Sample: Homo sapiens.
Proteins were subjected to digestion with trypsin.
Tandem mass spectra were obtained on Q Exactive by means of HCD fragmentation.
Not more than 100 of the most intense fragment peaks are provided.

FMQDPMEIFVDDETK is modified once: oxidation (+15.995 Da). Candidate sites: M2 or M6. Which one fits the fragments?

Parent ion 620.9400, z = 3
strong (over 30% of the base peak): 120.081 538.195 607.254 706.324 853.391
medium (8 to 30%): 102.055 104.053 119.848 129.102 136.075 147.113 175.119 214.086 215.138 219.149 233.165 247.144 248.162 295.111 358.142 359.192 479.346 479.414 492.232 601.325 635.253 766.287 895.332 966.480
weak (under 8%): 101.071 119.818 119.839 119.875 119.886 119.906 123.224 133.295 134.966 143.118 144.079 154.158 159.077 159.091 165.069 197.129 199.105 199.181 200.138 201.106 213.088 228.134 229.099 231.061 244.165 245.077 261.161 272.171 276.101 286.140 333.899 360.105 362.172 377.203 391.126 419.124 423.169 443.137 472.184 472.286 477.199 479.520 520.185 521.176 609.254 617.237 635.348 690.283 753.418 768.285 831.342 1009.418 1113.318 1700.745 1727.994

M2 accounts for b2 at 295.111, b4 at 538.195 and b5 at 635.253, which M6 cannot do. It sits on M2: FM[+15.9949]QDPMEIFVDDETK.

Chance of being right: 99%
Interpreted peaks: 147.113 = y1 | 248.162 = y2 | 377.203 = y3 | 492.232 = y4 | 607.254 = y5 | 706.324 = y6 | 853.391 = y7 | 966.480 = y8 | 295.111 = b2 | 423.169 = b3 | 538.195 = b4 | 635.253 = b5 | 766.287 = b6 | 895.332 = b7 | 129.102 = y1-H2O | 359.192 = y3-H2O | 520.185 = b4-H2O | 521.176 = b4-NH3 | 617.237 = b5-H2O | 201.106 = internal-PM-CO | 213.088 = internal-DP | 219.149 = internal-FV-CO | 229.099 = internal-PM | 231.061 = internal-DD | 233.165 = internal-IF-CO | 245.077 = internal-DE | 247.144 = internal-FV | 261.161 = internal-IF | 276.101 = internal-M[+15.9949]Q | 358.142 = internal-PME | 360.105 = internal-DDE | 362.172 = internal-FVD | 391.126 = internal-M[+15.9949]QD | 472.184 = internal-QDPM | 477.199 = internal-FVDD | 101.071 = imm. Q | 102.055 = imm. E | 104.053 = imm. M | 120.081 = imm. F